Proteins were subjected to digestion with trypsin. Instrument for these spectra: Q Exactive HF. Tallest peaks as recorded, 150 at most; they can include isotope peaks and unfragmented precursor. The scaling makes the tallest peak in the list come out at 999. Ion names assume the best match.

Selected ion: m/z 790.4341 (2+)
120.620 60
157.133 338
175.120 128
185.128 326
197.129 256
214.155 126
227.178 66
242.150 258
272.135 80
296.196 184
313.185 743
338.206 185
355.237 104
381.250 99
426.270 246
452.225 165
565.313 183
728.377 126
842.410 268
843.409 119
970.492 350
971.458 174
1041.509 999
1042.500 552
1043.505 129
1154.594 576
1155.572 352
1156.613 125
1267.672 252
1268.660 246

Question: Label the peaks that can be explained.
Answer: 175.120: y1; 452.225: y3; 565.313: y4; 728.377: y5; 842.410: y6; 970.492: y7; 1041.509: y8; 1154.594: y9; 1267.672: y10; 185.128: b2; 313.185: b3; 426.270: b4; 272.135: y2-NH3; 157.133: a2; 214.155: int(LQ-CO); 227.178: int(LL); 242.150: int(LQ); 355.237: int(LQL); 843.409: y6 isotope

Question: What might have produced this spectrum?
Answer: ALQLLAQNYLYNR - 0.99

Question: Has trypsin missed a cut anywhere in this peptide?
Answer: None.

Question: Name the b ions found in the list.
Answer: b2, b3 and b4.

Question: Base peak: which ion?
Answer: For m/z 1041.509, the assignment is y8: the last 8 residues (AQNYLYNR), charge 1+.

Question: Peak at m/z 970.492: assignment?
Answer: m/z 970.492 is y7: the last 7 residues (QNYLYNR), charge 1+.